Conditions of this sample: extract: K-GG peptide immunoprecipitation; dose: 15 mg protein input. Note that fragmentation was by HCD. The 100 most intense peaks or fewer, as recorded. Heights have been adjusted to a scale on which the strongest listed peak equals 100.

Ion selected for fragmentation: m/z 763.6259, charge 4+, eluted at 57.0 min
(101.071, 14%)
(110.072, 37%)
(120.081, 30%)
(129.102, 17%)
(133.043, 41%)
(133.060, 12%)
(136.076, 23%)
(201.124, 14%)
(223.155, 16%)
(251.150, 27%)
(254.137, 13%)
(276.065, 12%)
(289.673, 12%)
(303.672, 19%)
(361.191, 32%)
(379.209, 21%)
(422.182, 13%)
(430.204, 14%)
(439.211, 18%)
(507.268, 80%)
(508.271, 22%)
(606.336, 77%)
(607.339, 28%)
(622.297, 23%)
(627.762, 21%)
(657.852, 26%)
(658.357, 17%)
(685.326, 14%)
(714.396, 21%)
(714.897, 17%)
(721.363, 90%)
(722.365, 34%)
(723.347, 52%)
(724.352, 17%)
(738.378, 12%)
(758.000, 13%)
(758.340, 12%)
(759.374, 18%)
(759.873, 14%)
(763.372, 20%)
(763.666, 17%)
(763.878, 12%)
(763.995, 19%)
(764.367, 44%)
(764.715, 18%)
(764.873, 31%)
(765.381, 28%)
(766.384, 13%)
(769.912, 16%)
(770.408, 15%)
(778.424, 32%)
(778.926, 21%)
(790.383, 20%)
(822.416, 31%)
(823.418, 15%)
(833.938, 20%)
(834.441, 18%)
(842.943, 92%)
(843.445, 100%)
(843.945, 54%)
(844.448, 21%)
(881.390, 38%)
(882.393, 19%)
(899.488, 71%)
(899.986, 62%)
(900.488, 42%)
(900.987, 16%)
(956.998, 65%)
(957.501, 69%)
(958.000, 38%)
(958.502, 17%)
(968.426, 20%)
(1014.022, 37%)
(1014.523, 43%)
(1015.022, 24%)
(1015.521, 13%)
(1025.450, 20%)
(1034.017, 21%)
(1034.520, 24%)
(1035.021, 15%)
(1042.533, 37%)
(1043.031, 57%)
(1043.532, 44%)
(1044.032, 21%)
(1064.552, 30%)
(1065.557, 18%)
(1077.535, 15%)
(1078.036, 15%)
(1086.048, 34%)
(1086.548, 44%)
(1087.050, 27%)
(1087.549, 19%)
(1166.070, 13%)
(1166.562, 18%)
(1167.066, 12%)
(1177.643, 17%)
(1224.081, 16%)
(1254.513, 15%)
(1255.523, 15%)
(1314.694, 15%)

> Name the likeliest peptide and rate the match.
1. HIQQVDC(cam)SGNDLEQ(deam)LHIKVTSLC(cam)SRI	good, 90%

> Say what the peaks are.
immonium Q (101.071), immonium H (110.072), immonium C(cam) (133.043), internal VT (201.124), a2 (223.155), b2 (251.150), b4++ (254.137), internal DC(cam) (276.065), b5++ (303.672), b6++ (361.191), b3 (379.209), b4 (507.268), b4 isotope (508.271), b5 (606.336), b5 isotope (607.339), b11++ (627.762), b6 (721.363), b6 isotope (722.365), p-NH3++++ (759.374), y13-NH3++ (769.912), y13-NH3++ isotope (770.408), y13++ (778.424), y13++ isotope (778.926), y14-H2O++ (833.938), y14-H2O++ isotope (834.441), y14++ (842.943), y14++ isotope (843.445), y14++ 2nd isotope (843.945), y14++ 3rd isotope (844.448), b7 (881.390), b7 isotope (882.393), y15++ (899.488), y15++ isotope (899.986), y15++ 2nd isotope (900.488), y15++ 3rd isotope (900.987), y16++ (956.998), y16++ isotope (957.501), y16++ 2nd isotope (958.000), y16++ 3rd isotope (958.502), b8 (968.426), y17++ (1014.022), y17++ isotope (1014.523), y17++ 2nd isotope (1015.022), y17++ 3rd isotope (1015.521), b9 (1025.450), y18-NH3++ (1034.017), y18-NH3++ isotope (1034.520), y18-NH3++ 2nd isotope (1035.021), y18++ (1042.533), y18++ isotope (1043.031), y18++ 2nd isotope (1043.532), y18++ 3rd isotope (1044.032), y19-NH3++ (1077.535), y19-NH3++ isotope (1078.036), y19++ (1086.048), y19++ isotope (1086.548), y19++ 2nd isotope (1087.050), y19++ 3rd isotope (1087.549), y20++ (1166.070), y20++ isotope (1166.562), y20++ 2nd isotope (1167.066), b11 (1254.513), b11 isotope (1255.523)

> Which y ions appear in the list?
y13, y14, y15, y16, y17, y18, y19 and y20.

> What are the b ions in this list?
b2, b3, b4, b5, b6, b7, b8, b9 and b11.

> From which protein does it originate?
Nuclear pore complex protein Nup98-Nup96 (NUP98, P52948), residues 1705 to 1730.